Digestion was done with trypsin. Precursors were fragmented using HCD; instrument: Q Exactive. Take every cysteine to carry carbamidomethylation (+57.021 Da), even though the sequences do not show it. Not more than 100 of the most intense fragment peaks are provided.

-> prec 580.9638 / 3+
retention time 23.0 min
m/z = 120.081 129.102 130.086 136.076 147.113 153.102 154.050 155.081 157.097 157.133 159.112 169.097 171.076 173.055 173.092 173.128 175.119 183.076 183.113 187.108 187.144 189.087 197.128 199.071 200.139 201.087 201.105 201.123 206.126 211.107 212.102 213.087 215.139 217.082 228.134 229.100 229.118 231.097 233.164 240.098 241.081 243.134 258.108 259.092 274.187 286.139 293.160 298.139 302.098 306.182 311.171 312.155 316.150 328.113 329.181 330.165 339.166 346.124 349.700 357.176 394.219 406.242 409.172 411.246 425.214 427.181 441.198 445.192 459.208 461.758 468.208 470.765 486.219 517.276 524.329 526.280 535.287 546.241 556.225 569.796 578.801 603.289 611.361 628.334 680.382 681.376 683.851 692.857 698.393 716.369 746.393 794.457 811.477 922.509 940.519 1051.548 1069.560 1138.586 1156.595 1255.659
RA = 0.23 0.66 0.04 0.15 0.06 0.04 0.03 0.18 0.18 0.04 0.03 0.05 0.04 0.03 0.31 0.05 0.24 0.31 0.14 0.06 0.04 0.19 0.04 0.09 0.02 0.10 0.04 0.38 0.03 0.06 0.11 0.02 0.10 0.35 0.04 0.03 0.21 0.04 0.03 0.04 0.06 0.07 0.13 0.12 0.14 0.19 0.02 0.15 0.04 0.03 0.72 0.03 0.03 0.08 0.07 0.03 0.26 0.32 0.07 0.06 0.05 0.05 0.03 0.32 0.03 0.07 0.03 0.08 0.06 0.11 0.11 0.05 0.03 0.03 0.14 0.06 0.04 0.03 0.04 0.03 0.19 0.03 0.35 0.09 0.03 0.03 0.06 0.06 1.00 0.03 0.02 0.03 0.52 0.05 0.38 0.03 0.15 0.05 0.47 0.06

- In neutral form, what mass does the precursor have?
  Take the m/z, subtract 1.00728, multiply what remains by 3, and you get 1739.870 Da.

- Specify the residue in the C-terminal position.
  R = arginine.

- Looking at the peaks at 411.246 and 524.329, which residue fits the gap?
  The gap equals 113.083 and corresponds to leucine or isoleucine (L/I), which has a residue mass of 113.084.

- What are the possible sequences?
  EAGVEVSEELSSIHVR 99%

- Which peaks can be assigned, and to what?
  int. GV-CO = 129.102 | int. GV = 157.097 | int. VS-CO = 159.112 | int. VS-H2O = 169.097 | a2 = 173.092 | int. LS-CO = 173.128 | y1 = 175.119 | b2-H2O = 183.076 | int. LS-H2O = 183.113 | int. VS = 187.108 | int. SE-CO = 189.087 | int. SE-H2O = 199.071 | b2 = 201.087 | int. LS = 201.123 | y3++ = 206.126 | int. VE-H2O = 211.107 | int. EL-CO = 215.139 | int. SE = 217.082 | int. AGV = 228.134 | int. VE = 229.118 | int. EE-CO = 231.097 | b3-H2O = 240.098 | int. EE-H2O = 241.081 | int. EL = 243.134 | b3 = 258.108 | int. EE = 259.092 | y2 = 274.187 | int. GVE = 286.139 | int. EVS-H2O = 298.139 | y5++ = 306.182 | int. ELS-H2O = 312.155 | int. EVS = 316.150 | int. SEE-H2O = 328.113 | a4 = 329.181 | int. ELS = 330.165 | b4-H2O = 339.166 | int. SEE = 346.124 | y6++ = 349.700 | b4 = 357.176 | y3-NH3 = 394.219 | y7++ = 406.242 | y3 = 411.246 | int. SSIH = 425.214 | int. EVSE = 445.192 | int. SEEL = 459.208 | y8-H2O++ = 461.758 | b5-H2O = 468.208 | y8++ = 470.765 | b5 = 486.219 | y4 = 524.329 | y9-H2O++ = 526.280 | y9++ = 535.287 | y10-H2O++ = 569.796 | y10++ = 578.801 | y5 = 611.361 | y11++ = 628.334 | y6-H2O = 680.382 | y12-H2O++ = 683.851 | y12++ = 692.857 | y6 = 698.393 | y7-NH3 = 794.457 | y7 = 811.477 | y8-H2O = 922.509 | y8 = 940.519 | y9-H2O = 1051.548 | y9 = 1069.560 | y10-H2O = 1138.586 | y10 = 1156.595 | y11 = 1255.659